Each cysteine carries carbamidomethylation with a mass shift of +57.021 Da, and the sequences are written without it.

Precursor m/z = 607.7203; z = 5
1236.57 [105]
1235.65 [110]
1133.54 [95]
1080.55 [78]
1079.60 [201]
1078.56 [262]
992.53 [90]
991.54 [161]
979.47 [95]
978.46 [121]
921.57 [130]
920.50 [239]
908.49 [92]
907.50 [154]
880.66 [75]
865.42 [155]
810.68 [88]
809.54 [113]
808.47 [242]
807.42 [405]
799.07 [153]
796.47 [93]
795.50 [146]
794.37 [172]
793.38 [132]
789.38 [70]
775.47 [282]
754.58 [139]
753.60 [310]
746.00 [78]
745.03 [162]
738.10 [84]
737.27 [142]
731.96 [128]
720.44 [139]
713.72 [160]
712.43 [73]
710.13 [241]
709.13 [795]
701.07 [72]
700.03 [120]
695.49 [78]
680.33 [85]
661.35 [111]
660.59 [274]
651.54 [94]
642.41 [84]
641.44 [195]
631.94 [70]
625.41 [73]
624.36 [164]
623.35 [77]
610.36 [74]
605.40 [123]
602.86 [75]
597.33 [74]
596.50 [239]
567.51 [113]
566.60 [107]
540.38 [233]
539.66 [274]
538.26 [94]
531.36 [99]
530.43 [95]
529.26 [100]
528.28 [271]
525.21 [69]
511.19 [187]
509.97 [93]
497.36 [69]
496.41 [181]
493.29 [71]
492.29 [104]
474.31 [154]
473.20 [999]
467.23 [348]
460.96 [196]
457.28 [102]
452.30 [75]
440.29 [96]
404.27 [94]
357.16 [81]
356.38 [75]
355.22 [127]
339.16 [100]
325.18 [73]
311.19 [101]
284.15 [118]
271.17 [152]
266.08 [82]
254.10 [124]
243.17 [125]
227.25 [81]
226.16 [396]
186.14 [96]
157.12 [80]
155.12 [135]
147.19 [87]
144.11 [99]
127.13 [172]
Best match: [Carbamyl]-KVADALANAAGHLDDLPGALSALSDLHAHK (prob. 0.85)
Monoisotopic mass: 3033.5632 Da
Precursor mass error: +0.6 ppm
Matched intensity: 37%
Bond coverage: 20 of 29
Order not shown by the fragments: K1-V2, A3-D4, N8-L13, P17-G18
Marked peaks: a1 (144.11); y1 (147.19); a2 (243.17); b2 (271.17); y2 (284.15); b3-NH3 (325.18); y3 (355.22); b4 (457.28); y4 (492.29); y9^2 (496.41); b5 (528.28); b5+i (529.26); y11^2 (596.50); y5 (605.40); b6-H2O (623.35); b6-NH3 (624.36); b6-NH3+i (625.41); y12^2 (631.94); b6 (641.44); b6+i (642.41); b7-NH3 (695.49); y14^2 (709.13); b7 (712.43); y6 (720.44); b15^2 (753.60); y7-H2O (789.38); y7 (807.42); y17^2 (880.66); y8 (920.50); y8+i (921.57); y9 (991.54); y9+i (992.53); y10 (1078.56); y10+i (1079.60)

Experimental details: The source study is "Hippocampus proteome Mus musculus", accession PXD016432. Sample origin: Mus musculus. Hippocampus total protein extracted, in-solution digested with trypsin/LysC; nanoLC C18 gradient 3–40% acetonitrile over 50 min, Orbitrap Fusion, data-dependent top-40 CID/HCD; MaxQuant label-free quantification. Cleavage enzyme: trypsin. Measured on Orbitrap Fusion ETD (HCD). MS2 resolution: low (0.5 m/z tolerance).